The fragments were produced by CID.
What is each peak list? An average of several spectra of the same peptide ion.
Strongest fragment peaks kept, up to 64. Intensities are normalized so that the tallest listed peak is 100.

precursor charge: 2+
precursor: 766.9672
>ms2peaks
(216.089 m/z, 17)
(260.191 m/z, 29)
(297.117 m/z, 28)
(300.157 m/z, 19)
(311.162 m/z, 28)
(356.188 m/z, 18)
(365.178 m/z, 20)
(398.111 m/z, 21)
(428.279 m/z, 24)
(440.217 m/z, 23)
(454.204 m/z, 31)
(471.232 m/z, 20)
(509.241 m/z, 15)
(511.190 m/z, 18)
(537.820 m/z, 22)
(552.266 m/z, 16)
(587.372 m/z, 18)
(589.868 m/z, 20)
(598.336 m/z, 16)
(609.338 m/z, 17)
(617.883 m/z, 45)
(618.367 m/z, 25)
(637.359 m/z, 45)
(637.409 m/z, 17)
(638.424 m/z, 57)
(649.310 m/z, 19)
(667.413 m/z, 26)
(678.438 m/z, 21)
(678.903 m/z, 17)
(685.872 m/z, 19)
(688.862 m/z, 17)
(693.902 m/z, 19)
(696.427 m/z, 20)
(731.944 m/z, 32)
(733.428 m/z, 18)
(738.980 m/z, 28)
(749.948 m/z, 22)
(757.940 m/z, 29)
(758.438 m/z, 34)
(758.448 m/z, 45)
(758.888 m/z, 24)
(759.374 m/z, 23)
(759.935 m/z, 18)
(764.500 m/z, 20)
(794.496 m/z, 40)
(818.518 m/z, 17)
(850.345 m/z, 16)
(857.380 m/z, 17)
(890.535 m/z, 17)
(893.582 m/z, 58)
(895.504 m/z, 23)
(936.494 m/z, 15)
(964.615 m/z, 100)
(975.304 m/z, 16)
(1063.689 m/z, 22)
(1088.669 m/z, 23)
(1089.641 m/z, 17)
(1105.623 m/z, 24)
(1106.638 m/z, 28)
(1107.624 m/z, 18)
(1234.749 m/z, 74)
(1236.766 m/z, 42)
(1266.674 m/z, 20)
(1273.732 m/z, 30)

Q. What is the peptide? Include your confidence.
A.
* AAGVGNVAVRPLPALK	99%

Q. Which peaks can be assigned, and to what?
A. 260.191 y2; 428.279 y4; 638.424 y6; 794.496 y7; 893.582 y8; 964.615 y9; 1063.689 y10; 1234.749 y12; 617.883 y12^2+; 667.413 y13^2+; 356.188 b5; 895.504 b10; 1105.623 b12; 1273.732 b14; 637.359 b14^2+; 693.902 b15^2+; 552.266 b7-NH3; 757.940 precursor-H2O^2+; 758.448 precursor-NH3^2+; 758.438 precursor-H2O^2+ isotope; 1106.638 b12 isotope; 1107.624 b12 2nd isotope

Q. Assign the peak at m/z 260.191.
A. m/z 260.191 is y2: the last 2 residues (LK), charge 1+.

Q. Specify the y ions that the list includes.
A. y2, y4, y6, y7, y8, y9, y10, y12 and y13.

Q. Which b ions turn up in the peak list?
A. b5, b10, b12, b14 and b15.